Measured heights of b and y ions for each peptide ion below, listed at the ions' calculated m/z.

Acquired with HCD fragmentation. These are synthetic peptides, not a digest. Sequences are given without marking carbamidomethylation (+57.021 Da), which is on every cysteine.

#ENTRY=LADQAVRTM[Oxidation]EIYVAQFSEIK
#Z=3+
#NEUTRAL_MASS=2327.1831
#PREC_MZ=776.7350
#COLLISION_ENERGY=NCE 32
Mass	int	Annotation
147.113	39	y1
185.128	78	b2
260.197	40	y2
300.155	30	b3
389.239	8	y3
476.271	31	y4
499.251	12	b5
566.277	51	b10 2+
622.819	11	b11 2+
623.340	48	y5
704.350	13	b12 2+
751.398	35	y6
754.421	10	b7
789.403	9	b14 2+
822.436	100	y7
865.943	11	y14 2+
915.477	27	y15 2+
921.504	61	y8
950.995	25	y16 2+
1015.025	13	y17 2+
1072.538	47	y18 2+
1084.567	79	y9
1108.057	31	y19 2+
1131.546	37	b10
1244.630	30	b11

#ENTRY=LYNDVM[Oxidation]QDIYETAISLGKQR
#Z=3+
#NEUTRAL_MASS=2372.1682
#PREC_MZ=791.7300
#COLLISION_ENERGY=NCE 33
Mass	int	Annotation
175.119	38	y1
277.155	56	b2
303.178	13	y2
487.293	23	y9 2+
488.294	57	y4
506.225	27	b4
601.378	24	y5
633.346	16	y11 2+
688.410	100	y6
689.888	10	y12 2+
747.402	19	y13 2+
801.494	39	y7
811.431	29	y14 2+
872.531	45	y8
884.949	49	y15 2+
934.483	17	y16 2+
973.579	40	y9
1049.018	24	y18 2+
1102.621	42	y10
1265.685	60	y11
1378.769	17	y12

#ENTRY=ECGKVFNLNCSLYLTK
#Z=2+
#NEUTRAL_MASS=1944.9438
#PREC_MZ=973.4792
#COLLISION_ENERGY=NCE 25
Mass	int	Annotation
147.113	7	y1
248.160	42	y2
290.081	18	b2
361.245	22	y3
475.197	15	b4
524.308	22	y4
574.265	50	b5
655.287	5	b11 2+
721.334	18	b6
828.943	31	y14 2+
835.377	5	b7
884.455	9	y7
900.426	6	b15 2+
908.958	15	y15 2+
948.461	8	b8
998.498	26	y8
1111.582	17	y9
1225.625	39	y10
1372.693	100	y11
1422.650	6	b12
1471.761	40	y12